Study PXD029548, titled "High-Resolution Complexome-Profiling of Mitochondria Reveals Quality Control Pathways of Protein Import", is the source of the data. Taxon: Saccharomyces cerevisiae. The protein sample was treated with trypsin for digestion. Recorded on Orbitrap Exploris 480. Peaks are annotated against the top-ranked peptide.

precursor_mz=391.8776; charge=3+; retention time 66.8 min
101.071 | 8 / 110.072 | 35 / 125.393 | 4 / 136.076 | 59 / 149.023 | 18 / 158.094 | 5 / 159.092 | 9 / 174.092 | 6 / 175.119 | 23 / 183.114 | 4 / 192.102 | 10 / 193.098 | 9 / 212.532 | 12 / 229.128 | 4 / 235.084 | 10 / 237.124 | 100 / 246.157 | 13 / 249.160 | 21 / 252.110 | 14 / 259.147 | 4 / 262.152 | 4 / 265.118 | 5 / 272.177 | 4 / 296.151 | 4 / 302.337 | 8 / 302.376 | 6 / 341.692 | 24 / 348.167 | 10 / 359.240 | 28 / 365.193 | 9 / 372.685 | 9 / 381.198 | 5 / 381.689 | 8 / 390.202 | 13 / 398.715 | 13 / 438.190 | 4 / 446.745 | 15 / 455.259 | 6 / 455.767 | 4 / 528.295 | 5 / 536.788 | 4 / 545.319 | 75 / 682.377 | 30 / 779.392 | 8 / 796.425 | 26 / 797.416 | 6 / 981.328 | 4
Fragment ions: 175.119 [y1]; 246.157 [y2]; 359.240 [y3]; 545.319 [y4]; 682.377 [y5]; 341.692 [y5 2+]; 796.425 [y6]; 398.715 [y6 2+]; 455.259 [y7 2+]; 536.788 [y8 2+]; 265.118 [b2]; 158.094 [y1-NH3]; 229.128 [y2-NH3]; 528.295 [y4-NH3]; 779.392 [y6-NH3]; 390.202 [y6-NH3 2+]; 446.745 [y7-NH3 2+]; 237.124 [a2]; 252.110 [internal NH]; 365.193 [internal INH]; 438.190 [internal NHW]; 110.072 [immonium H]; 136.076 [immonium Y]; 159.092 [immonium W]
Candidates, best first: {"TYINHWLAR": 0.99}
Modified residues: none
Molecular formula: C55H80N16O13
Mass error: +1.6 ppm
Protein: Dolichyl-phosphate-mannose--protein mannosyltransferase 2 (PMT2, P31382)
Protein's organism: Saccharomyces cerevisiae
Precursor neutral mass: 1172.611 Da
Order not shown by the fragments: none